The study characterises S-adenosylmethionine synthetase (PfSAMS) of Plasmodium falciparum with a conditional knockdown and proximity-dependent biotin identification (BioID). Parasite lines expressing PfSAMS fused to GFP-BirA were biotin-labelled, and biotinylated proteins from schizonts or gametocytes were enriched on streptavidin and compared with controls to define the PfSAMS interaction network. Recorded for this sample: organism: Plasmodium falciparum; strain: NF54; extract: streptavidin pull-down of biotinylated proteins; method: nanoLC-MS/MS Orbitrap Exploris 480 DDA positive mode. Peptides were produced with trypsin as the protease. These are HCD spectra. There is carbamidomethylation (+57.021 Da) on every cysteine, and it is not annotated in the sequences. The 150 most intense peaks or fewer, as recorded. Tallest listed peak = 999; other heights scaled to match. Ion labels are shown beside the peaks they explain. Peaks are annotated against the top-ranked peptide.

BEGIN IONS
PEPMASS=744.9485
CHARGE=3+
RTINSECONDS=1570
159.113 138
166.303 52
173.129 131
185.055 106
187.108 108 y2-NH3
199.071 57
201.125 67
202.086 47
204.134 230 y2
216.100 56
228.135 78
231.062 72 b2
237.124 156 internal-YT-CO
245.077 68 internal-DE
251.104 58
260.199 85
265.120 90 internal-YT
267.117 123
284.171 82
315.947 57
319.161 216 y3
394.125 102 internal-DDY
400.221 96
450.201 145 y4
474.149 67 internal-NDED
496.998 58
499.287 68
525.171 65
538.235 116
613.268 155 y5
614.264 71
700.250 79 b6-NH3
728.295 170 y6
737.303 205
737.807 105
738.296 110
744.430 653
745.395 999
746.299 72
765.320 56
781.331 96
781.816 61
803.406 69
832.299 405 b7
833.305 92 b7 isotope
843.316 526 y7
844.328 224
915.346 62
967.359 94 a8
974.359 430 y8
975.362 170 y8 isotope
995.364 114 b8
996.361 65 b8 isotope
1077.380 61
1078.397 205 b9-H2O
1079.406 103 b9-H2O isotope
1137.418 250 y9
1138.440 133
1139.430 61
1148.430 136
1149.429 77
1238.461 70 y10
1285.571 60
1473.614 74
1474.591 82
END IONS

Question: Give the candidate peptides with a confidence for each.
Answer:
1. DDKNDEDYTYMDDYMDGK	0.99

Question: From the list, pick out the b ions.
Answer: b2, b7 and b8.

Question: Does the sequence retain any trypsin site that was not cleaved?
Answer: The missed-cleavage count is 1, with no cut after K3.

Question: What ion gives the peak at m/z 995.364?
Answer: m/z: 995.364 | Ion: b8 | Description: the first 8 residues (DDKNDEDY), charge 1+

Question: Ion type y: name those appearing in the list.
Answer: y2, y3, y4, y5, y6, y7, y8, y9 and y10.